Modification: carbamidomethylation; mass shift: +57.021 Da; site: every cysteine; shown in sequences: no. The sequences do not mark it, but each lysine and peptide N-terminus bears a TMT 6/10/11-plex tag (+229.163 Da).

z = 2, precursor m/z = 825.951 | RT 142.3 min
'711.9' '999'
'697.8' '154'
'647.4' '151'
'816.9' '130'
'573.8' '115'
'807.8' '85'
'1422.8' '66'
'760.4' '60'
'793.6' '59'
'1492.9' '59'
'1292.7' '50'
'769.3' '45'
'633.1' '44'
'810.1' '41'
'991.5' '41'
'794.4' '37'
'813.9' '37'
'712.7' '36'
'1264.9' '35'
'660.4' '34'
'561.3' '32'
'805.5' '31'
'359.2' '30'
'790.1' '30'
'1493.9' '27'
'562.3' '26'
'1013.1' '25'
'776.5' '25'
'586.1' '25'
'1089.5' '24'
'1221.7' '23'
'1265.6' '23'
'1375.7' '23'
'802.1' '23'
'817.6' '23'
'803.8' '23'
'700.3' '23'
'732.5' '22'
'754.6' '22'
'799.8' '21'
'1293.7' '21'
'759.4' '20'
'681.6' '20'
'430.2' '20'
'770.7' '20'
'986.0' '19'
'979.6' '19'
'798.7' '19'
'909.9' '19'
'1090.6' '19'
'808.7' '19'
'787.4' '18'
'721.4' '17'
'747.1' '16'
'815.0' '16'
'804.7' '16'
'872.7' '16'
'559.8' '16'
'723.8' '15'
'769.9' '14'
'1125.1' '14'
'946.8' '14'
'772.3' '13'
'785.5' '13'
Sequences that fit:
- EATEKEFEPL (very strong, 99%)
Modifications: only the fixed ones
Formula: C69[13C]8H121N13[15N]2O24
Intensity explained: 46%
Source protein: Endoplasmin (Hsp90b1, Q66HD0)
Position in protein: 609-618
Peptide ends: one end was not made by the enzyme
Order not fixed by the main ion series: T3-E4, K5-E6, F7-E8, P9-L10
Identified fragments: 359.2 b1; 430.2 b2; 573.8 b6++; 660.4 b4; 711.9 b8++; 816.9 parent-H2O++; 1221.7 y8; 1292.7 y9; 1422.8 b8

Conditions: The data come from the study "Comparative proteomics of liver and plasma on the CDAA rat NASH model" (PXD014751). This sample is of Rattus norvegicus origin. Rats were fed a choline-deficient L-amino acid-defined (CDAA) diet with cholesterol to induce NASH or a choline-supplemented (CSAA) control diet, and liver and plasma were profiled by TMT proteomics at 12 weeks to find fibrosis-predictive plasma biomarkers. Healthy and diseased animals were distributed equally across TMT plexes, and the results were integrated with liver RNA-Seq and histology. Sample details: strain: Han Wistar (RjHan:WI); time: 12 weeks on diet; diet: CDAA and CSAA animals mixed in one TMT plex. Protease for the digest: trypsin. Tandem mass spectra were obtained on Orbitrap Fusion Lumos by means of CID fragmentation. Fragment m/z values are accurate only to about 0.5.